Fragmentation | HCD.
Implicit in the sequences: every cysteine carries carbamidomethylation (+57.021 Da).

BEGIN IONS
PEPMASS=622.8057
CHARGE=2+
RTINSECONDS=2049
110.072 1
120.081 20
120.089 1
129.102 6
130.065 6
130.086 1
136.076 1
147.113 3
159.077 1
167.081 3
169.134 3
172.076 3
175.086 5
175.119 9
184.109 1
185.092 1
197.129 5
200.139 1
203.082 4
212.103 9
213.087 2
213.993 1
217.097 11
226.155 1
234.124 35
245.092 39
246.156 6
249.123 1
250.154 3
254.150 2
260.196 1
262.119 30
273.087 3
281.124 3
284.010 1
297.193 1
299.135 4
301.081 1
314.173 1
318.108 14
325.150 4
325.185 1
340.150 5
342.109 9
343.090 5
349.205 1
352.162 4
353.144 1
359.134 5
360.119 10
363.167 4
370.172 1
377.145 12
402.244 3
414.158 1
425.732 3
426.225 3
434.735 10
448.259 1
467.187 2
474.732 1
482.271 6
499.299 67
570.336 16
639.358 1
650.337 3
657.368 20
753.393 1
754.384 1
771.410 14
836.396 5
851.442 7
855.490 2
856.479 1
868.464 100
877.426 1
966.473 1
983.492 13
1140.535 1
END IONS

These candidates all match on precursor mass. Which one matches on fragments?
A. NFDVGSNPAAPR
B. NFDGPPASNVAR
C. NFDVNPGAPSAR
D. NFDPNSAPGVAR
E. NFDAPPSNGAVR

D, that is, NFDPNSAPGVAR. The number of matched b and y ions is 6 for A, 7 for B, 7 for C, 12 for D and 7 for E.

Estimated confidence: 99%
Interpreted peaks: 120.081 = F immonium | 159.077 = internal SA | 175.119 = y1 | 184.109 = internal PN-CO | 185.092 = internal DP-CO | 212.103 = internal PN | 213.087 = internal DP | 234.124 = a2 | 245.092 = b2-NH3 | 246.156 = y2 | 254.150 = internal PGV | 262.119 = b2 | 281.124 = internal PNS-H2O | 299.135 = internal PNS | 325.185 = internal APGV | 359.134 = b3-H2O | 360.119 = b3-NH3 | 370.172 = internal PNSA | 377.145 = b3 | 402.244 = y4 | 425.732 = y9-H2O++ | 426.225 = y9-NH3++ | 434.735 = y9++ | 482.271 = y5-NH3 | 499.299 = y5 | 570.336 = y6 | 639.358 = y7-H2O | 657.368 = y7 | 753.393 = y8-H2O | 754.384 = y8-NH3 | 771.410 = y8 | 851.442 = y9-NH3 | 868.464 = y9 | 966.473 = y10-NH3 | 983.492 = y10